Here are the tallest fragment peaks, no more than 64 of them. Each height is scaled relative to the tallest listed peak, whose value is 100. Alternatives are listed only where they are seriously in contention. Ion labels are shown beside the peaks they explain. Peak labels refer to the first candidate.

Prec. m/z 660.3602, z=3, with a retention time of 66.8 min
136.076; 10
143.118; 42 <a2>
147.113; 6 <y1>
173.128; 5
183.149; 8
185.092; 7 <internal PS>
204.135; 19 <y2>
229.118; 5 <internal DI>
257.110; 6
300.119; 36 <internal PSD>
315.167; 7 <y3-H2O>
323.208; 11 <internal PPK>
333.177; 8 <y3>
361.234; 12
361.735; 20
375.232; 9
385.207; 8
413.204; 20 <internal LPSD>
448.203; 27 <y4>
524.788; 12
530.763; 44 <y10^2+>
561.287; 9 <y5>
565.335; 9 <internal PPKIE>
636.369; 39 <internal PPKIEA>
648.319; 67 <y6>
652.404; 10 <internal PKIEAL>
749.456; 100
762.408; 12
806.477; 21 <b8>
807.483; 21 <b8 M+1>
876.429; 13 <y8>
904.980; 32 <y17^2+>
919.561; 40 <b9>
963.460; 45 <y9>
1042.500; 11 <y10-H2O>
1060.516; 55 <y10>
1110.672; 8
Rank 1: GIPPKIEALPSDISIDEGK (99%)
Modifications: none; Chemical formula: C88H147N21O30; Error: -1.8 ppm; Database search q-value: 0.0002; From protein: Titin (Ttn, A2ASS6); Species: Mus musculus; Measured neutral mass: 1978.059 Da; Order taken from the database: G1-I2, P3-A8, D12-I13

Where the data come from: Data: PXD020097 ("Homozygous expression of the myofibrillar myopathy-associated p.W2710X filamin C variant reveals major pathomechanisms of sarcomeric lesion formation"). Sample source (organism): Mus musculus. The sample: material: soleus muscle fiber sarcoplasm, laser-microdissected; extract: tryptic digest. The proteins were cleaved with trypsin. Acquired on Q Exactive.